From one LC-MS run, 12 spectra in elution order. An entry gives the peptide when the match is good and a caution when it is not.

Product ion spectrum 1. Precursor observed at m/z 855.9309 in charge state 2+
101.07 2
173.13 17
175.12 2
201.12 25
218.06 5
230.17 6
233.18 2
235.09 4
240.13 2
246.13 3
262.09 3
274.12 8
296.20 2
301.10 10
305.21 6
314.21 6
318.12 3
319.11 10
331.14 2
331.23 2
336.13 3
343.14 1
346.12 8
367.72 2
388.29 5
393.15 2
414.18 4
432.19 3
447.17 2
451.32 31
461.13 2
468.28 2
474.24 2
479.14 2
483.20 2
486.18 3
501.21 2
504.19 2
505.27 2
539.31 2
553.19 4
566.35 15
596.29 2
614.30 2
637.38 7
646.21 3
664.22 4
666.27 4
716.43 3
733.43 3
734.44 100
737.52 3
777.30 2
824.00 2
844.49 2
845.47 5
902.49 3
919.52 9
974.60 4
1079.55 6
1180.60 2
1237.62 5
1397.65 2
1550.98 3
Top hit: TVLC(+57.02)GTC(+57.02)GQPADK(+304.21)
Match confidence: 99%
Mods: carbamidomethylation on C4, carbamidomethylation on C7 and a TMTpro tag on K13; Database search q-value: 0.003; Protein's organism: Homo sapiens
Identified fragments: immonium Q = 101.07 | a2 = 173.13 | b2 = 201.12 | int C(+57.02)G = 218.06 | int LC(+57.02)-CO = 246.13 | int TC(+57.02) = 262.09 | int LC(+57.02) = 274.12 | b3-H2O = 296.20 | int C(+57.02)GT-H2O = 301.10 | tag ion = 305.21 | b3 = 314.21 | int C(+57.02)GT = 319.11 | int LC(+57.02)G = 331.14 | int C(+57.02)GQ = 346.12 | int LC(+57.02)GT = 432.19 | int TC(+57.02)GQ = 447.17 | y1 = 451.32 | b4 = 474.24 | int C(+57.02)GTC(+57.02) = 479.14 | y2 = 566.35 | b6-H2O = 614.30 | y3 = 637.38 | y4-H2O = 716.43 | y4 = 734.44 | y5-H2O = 844.49 | y5-NH3 = 845.47 | y6-NH3 = 902.49 | y6 = 919.52 | y7 = 1079.55 | y8 = 1180.60 | y9 = 1237.62 | y10 = 1397.65

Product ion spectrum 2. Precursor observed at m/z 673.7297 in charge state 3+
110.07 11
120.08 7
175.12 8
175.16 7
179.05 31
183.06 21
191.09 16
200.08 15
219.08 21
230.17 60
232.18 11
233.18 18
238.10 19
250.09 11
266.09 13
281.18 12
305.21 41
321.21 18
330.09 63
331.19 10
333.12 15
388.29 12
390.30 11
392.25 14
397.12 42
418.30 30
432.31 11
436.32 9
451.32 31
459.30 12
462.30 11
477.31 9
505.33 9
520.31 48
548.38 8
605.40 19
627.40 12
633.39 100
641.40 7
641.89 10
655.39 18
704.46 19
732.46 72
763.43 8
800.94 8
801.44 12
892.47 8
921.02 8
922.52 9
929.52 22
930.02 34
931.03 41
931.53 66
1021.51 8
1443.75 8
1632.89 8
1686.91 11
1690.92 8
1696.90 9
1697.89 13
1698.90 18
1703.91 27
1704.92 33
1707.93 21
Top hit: (+304.21)-LSSGNEENK(+304.21)K(+304.21) as its M+1 isotope
Match confidence: 85%
Mods: a TMTpro tag on the N-terminus, a TMTpro tag on K9 and a TMTpro tag on K10; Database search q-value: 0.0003; Protein's organism: Homo sapiens
Identified fragments: tag ion = 305.21 | a1 = 390.30 | b1 = 418.30 | y1 = 451.32 | b2 = 505.33 | b5 = 763.43 | y9 2+ = 800.94 | y9 2+ M+1 = 801.44 | b6 = 892.47 | b7 = 1021.51

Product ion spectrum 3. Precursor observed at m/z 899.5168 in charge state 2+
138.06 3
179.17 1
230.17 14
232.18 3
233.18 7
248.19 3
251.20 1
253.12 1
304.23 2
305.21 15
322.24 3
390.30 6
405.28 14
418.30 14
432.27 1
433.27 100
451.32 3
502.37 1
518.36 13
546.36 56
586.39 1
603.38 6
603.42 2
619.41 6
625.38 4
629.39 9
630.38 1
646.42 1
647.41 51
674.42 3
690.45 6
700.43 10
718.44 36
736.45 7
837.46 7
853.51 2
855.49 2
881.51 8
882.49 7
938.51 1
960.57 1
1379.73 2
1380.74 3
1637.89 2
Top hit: (+304.21)-LPATTATPDSSK(+304.21) as its M+1 isotope
Match confidence: 80%
Identified fragments: tag ion = 305.21 | a1 = 390.30 | b1 = 418.30 | y1 = 451.32 | b3 = 586.39 | y3 = 625.38 | y5 = 837.46 | y6 = 938.51 | b7 = 960.57 | y11 = 1379.73 | y11 M+1 = 1380.74

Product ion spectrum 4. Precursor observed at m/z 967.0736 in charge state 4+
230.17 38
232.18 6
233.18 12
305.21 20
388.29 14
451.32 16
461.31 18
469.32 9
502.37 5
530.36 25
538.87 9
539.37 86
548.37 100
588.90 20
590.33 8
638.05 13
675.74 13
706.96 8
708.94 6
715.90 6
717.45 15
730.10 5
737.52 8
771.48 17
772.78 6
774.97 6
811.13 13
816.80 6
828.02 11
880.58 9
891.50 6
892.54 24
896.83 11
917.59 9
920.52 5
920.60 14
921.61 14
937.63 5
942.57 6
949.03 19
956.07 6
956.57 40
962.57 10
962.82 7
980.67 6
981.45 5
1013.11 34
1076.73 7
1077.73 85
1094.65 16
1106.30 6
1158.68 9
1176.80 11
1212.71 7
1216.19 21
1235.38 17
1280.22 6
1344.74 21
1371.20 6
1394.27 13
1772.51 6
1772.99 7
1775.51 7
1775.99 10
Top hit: (+304.21)-K(+304.21)K(+304.21)NEELEQLYQDQEVPK(+304.21)PK(+304.21) as its M+1 isotope
Match confidence: 99%
Mods: a TMTpro tag on the N-terminus, a TMTpro tag on K1, a TMTpro tag on K2, a TMTpro tag on K17 and a TMTpro tag on K19; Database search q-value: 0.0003; Protein's organism: Homo sapiens
Identified fragments: tag ion = 305.21 | y1 = 451.32 | y2-H2O = 530.36 | y4 2+ = 539.37 | y2 = 548.37 | y5 2+ = 588.90 | b8 3+ = 638.05 | b9 3+ = 675.74 | b4 2+ = 706.96 | y7-NH3 2+ = 708.94 | y7 2+ = 717.45 | b10 3+ = 730.10 | b1 = 737.52 | b5 2+ = 771.48 | b11 3+ = 772.78 | y8 2+ = 774.97 | b12 3+ = 811.13 | b6 2+ = 828.02 | b7 2+ = 892.54 | b14 3+ = 896.83 | y10 2+ = 920.52 | b8 2+ = 956.57 | parent-NH3 4+ = 962.57 | parent-NH3 4+ M+1 = 962.82 | y3 = 980.67 | b9 2+ = 1013.11 | y4 = 1077.73 | b10 2+ = 1094.65 | b17 3+ = 1106.30 | b11 2+ = 1158.68 | y5 = 1176.80 | b12 2+ = 1216.19 | b13 2+ = 1280.22 | b14 2+ = 1344.74 | b15 2+ = 1394.27

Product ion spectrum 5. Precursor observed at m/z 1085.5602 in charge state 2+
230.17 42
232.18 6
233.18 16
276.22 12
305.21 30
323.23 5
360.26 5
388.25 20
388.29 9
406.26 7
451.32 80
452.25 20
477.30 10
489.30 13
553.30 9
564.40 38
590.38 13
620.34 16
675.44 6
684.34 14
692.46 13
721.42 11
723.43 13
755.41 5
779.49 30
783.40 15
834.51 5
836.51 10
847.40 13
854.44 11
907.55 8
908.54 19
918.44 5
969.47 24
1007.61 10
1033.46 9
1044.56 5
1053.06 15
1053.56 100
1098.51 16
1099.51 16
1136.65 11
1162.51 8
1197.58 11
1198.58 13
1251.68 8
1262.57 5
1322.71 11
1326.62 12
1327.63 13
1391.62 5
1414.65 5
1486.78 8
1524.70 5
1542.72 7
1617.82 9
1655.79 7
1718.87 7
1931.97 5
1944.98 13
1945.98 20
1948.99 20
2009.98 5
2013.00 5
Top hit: (+304.21)-M(+15.99)TMYADEVESQLK(+304.21) as its M+1 isotope
Match confidence: 99%
Mods: a TMTpro tag on the N-terminus, oxidation on M1 and a TMTpro tag on K13; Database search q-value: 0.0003; Protein's organism: Homo sapiens
Identified fragments: tag ion = 305.21 | y1 = 451.32 | b1 = 452.25 | b2-CH4SO = 489.30 | b2 = 553.30 | y2 = 564.40 | b3-CH4SO = 620.34 | y3-NH3 = 675.44 | b3 = 684.34 | y3 = 692.46 | y4 = 779.49 | b4-CH4SO = 783.40 | b4 = 847.40 | b5-CH4SO = 854.44 | y5 = 908.54 | b5 = 918.44 | b6-CH4SO = 969.47 | y6 = 1007.61 | b6 = 1033.46 | parent-CH4SO 2+ = 1053.06 | parent-CH4SO 2+ M+1 = 1053.56 | b7-CH4SO = 1098.51 | b7-CH4SO M+1 = 1099.51 | y7 = 1136.65 | b7 = 1162.51 | b8-CH4SO = 1197.58 | b8-CH4SO M+1 = 1198.58 | y8 = 1251.68 | y9 = 1322.71 | b9-CH4SO = 1326.62 | b9-CH4SO M+1 = 1327.63

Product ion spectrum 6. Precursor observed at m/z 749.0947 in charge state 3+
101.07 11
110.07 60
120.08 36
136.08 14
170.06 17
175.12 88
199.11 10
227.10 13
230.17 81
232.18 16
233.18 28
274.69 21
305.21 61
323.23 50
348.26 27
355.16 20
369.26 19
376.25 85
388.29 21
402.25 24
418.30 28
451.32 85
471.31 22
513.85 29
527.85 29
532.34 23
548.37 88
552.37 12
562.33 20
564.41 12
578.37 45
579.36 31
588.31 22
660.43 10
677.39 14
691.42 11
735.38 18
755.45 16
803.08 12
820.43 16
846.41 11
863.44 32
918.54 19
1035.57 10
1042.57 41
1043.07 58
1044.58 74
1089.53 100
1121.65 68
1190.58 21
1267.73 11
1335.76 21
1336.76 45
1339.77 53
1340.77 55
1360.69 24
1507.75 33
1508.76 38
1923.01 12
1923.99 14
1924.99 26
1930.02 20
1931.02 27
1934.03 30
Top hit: (+304.21)-K(+304.21)FGLTPEQFGENLR as its M+1 isotope
Match confidence: 99%
Mods: a TMTpro tag on the N-terminus and a TMTpro tag on K1; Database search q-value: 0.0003; Protein's organism: Homo sapiens
Identified fragments: immonium Q = 101.07 | immonium F = 120.08 | y1 = 175.12 | tag ion = 305.21 | int PEQ = 355.16 | b1 2+ = 369.26 | y3 = 402.25 | b3 2+ = 471.31 | b4 2+ = 527.85 | b5 2+ = 578.37 | y5 = 588.31 | b7 2+ = 691.42 | y6 = 735.38 | b8 2+ = 755.45 | y7-NH3 = 846.41 | y7 = 863.44 | y9 = 1089.53 | y10 = 1190.58 | y12 = 1360.69 | y13 = 1507.75 | y13 M+1 = 1508.76

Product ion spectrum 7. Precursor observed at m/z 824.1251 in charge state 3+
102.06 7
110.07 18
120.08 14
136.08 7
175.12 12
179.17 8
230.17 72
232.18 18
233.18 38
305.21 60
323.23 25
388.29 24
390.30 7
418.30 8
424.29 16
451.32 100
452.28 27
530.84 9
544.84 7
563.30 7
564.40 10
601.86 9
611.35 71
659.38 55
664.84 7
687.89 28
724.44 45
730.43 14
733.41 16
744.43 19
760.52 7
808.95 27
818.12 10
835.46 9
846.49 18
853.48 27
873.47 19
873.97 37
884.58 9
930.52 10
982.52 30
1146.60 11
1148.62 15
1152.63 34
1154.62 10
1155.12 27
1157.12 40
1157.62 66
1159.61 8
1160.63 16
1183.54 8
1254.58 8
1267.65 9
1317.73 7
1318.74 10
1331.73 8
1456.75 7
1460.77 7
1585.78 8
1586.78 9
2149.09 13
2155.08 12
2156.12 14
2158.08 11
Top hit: (+304.21)-FK(+304.21)GFNDGLEELC(+57.02)K(+304.21) as its M+1 isotope
Match confidence: 99%
Mods: a TMTpro tag on the N-terminus, a TMTpro tag on K2, carbamidomethylation on C12 and a TMTpro tag on K13; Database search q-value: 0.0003; Protein's organism: Homo sapiens
Identified fragments: immonium E = 102.06 | immonium F = 120.08 | tag ion = 305.21 | a1 = 424.29 | y1 = 451.32 | b1 = 452.28 | b4 2+ = 544.84 | b5 2+ = 601.86 | y2 = 611.35 | b6 2+ = 659.38 | b7 2+ = 687.89 | y3 = 724.44 | b8 2+ = 744.43 | b9 2+ = 808.95 | parent-NH3 3+ = 818.12 | y4-H2O = 835.46 | y4 = 853.48 | b10 2+ = 873.47 | b10 2+ M+1 = 873.97 | b2 = 884.58 | y5 = 982.52 | y7 = 1152.63 | y8 = 1267.65 | b6 = 1317.73 | b6 M+1 = 1318.74 | y11 = 1585.78 | y11 M+1 = 1586.78

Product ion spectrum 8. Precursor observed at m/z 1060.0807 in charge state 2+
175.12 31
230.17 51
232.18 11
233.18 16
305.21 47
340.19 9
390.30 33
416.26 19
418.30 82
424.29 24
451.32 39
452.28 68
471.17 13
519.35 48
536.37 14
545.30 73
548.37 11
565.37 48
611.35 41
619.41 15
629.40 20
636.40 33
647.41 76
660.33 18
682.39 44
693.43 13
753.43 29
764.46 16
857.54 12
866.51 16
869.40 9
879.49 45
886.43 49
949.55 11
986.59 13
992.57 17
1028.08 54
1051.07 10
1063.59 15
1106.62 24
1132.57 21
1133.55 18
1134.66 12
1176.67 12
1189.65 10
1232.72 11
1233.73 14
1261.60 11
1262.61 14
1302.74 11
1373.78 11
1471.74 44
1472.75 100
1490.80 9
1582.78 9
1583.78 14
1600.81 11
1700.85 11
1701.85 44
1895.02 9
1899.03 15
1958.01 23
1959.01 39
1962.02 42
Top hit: (+304.21)-LTQPIEFVPEDEIQR as its M+1 isotope
Match confidence: 99%
Mods: a TMTpro tag on the N-terminus; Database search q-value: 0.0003; Protein's organism: Homo sapiens
Identified fragments: y1 = 175.12 | tag ion = 305.21 | int PIE = 340.19 | a1 = 390.30 | y3 = 416.26 | b1 = 418.30 | int PEDE = 471.17 | b2 = 519.35 | y4 = 545.30 | a3 = 619.41 | b3-H2O = 629.40 | b3 = 647.41 | y5 = 660.33 | b5 = 857.54 | y7-NH3 = 869.40 | y7 = 886.43 | b6 = 986.59 | parent-NH3 2+ = 1051.07 | y9 = 1132.57 | b8 = 1232.72 | b8 M+1 = 1233.73 | y10 = 1261.60 | y10 M+1 = 1262.61 | y12 = 1471.74 | y12 M+1 = 1472.75 | y13-NH3 = 1582.78 | y13-NH3 M+1 = 1583.78 | y14 = 1700.85 | y14 M+1 = 1701.85

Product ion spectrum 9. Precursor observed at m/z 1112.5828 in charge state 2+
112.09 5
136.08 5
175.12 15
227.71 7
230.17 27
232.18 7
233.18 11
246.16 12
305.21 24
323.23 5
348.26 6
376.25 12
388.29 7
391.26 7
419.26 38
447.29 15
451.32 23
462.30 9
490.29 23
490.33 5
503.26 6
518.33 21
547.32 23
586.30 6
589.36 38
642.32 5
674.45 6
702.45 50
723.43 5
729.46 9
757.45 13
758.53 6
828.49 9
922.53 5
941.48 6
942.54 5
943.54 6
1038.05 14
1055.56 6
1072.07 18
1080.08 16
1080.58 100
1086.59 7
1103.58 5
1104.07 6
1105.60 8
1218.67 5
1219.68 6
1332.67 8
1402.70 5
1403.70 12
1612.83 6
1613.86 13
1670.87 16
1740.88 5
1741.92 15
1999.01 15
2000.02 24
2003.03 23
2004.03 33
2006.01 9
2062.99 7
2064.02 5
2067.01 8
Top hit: (+304.21)-NAGPIANYLQQVM(+15.99)QEAR as its M+1 isotope
Match confidence: 99%
Mods: a TMTpro tag on the N-terminus and oxidation on M13; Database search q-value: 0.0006; Protein's organism: Homo sapiens
Identified fragments: immonium R-NH3 = 112.09 | immonium Y = 136.08 | y1 = 175.12 | y2 = 246.16 | tag ion = 305.21 | a1 = 391.26 | b1 = 419.26 | a2 = 462.30 | b2 = 490.29 | y4 = 503.26 | b3 = 547.32 | y5-CH4SO = 586.30 | a5 = 729.46 | b5 = 757.45 | b6 = 828.49 | y8-CH4SO = 941.48 | b7 = 942.54 | b7 M+1 = 943.54 | parent-CH4SO 2+ = 1080.08 | parent-CH4SO 2+ M+1 = 1080.58 | b8 = 1105.60 | b9 = 1218.67 | b9 M+1 = 1219.68 | y12-CH4SO = 1402.70 | y12-CH4SO M+1 = 1403.70

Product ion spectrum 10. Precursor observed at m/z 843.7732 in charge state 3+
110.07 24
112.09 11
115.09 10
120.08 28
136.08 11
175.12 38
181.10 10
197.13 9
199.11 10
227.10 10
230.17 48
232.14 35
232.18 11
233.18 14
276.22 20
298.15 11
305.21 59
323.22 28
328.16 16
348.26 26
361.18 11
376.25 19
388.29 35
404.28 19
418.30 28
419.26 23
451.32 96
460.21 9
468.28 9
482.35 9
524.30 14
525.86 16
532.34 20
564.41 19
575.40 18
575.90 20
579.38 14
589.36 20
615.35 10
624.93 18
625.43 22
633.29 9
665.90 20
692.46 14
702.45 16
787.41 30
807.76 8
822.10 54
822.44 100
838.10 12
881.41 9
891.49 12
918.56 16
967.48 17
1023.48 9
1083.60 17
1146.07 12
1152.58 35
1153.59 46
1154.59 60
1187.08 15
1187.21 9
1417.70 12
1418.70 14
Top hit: (+304.21)-NLPFDRPTIM(+15.99)AAFTGNTEGR as its M+1 isotope
Match confidence: 99%
Mods: a TMTpro tag on the N-terminus and oxidation on M10; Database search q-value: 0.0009; Protein's organism: Influenza A
Identified fragments: immonium R-NH3 = 112.09 | immonium F = 120.08 | y1 = 175.12 | y3 2+ = 181.10 | y2 = 232.14 | tag ion = 305.21 | y3 = 361.18 | b1 = 419.26 | b6 2+ = 524.30 | b2 = 532.34 | y6 = 633.29 | parent-CH4SO 3+ = 822.10 | parent-CH4SO 3+ M+1 = 822.44 | y8 = 881.41 | b5 = 891.49 | y10 = 1023.48 | y14-CH4SO = 1417.70 | y14-CH4SO M+1 = 1418.70

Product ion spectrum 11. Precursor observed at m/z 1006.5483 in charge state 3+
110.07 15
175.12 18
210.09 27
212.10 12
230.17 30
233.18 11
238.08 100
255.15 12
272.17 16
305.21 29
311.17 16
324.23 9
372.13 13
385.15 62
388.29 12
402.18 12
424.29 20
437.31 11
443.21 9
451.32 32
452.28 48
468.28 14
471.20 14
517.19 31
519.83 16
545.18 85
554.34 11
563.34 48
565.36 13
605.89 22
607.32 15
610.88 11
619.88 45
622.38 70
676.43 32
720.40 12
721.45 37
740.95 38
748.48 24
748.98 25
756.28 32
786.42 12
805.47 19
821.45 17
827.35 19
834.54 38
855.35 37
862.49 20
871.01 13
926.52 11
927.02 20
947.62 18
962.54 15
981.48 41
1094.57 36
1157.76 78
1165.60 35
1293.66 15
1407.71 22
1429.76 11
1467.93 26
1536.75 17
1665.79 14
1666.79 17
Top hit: (+304.21)-K(+304.21)EATSILEENQALC(+57.02)TITSFPR as its M+1 isotope
Match confidence: 99%
Mods: a TMTpro tag on the N-terminus, a TMTpro tag on K1 and carbamidomethylation on C14; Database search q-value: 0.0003; Protein's organism: Homo sapiens
Identified fragments: y1 = 175.12 | y2-NH3 = 255.15 | y2 = 272.17 | tag ion = 305.21 | b4 2+ = 519.83 | b5-H2O 2+ = 554.34 | b5 2+ = 563.34 | y5 = 607.32 | b6-H2O 2+ = 610.88 | b6 2+ = 619.88 | b7 2+ = 676.43 | y6 = 720.40 | b8 2+ = 740.95 | b9 2+ = 805.47 | y7 = 821.45 | b10 2+ = 862.49 | b11 2+ = 926.52 | b11 2+ M+1 = 927.02 | y8 = 981.48 | y9 = 1094.57 | y10 = 1165.60 | y11 = 1293.66 | y12 = 1407.71 | y13 = 1536.75 | y14 = 1665.79 | y14 M+1 = 1666.79

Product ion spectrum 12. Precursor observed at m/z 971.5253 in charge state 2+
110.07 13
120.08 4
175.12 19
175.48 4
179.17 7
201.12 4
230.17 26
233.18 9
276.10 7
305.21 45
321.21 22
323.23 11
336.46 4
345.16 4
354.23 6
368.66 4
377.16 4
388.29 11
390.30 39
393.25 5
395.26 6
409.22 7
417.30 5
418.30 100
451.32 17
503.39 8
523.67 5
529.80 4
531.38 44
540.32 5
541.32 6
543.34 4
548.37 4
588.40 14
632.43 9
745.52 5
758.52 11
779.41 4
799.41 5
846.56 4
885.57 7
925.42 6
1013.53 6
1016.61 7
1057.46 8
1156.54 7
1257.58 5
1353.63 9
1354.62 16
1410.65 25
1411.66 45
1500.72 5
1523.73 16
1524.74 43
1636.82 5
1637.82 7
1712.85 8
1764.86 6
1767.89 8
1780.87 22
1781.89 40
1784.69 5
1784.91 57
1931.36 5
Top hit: (+304.21)-LLGPTVMLGGC(+57.02)EFSR as its M+1 isotope
Match confidence: 90%
Mods: a TMTpro tag on the N-terminus and carbamidomethylation on C11; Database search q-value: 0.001; Protein's organism: Homo sapiens
Identified fragments: immonium F = 120.08 | y1 = 175.12 | tag ion = 305.21 | a1 = 390.30 | y3 = 409.22 | b1 = 418.30 | a2 = 503.39 | b2 = 531.38 | b3 = 588.40 | b6 = 885.57 | y8 = 925.42 | b7 = 1016.61 | y12 = 1353.63 | y12 M+1 = 1354.62 | y13 = 1410.65 | y13 M+1 = 1411.66 | y14 = 1523.73 | y14 M+1 = 1524.74

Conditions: Cells lysed in strong lysis buffer, trypsin digestion, TMT labelling, glycopeptide enrichment with phenylboronic acid beads (glyco proteome), off-line pre-fractionation, nano-LC-MS/MS on Orbitrap (Q Exactive Plus / Exploris 480). The peptides come from proteins digested with trypsin. Fragmentation used: HCD.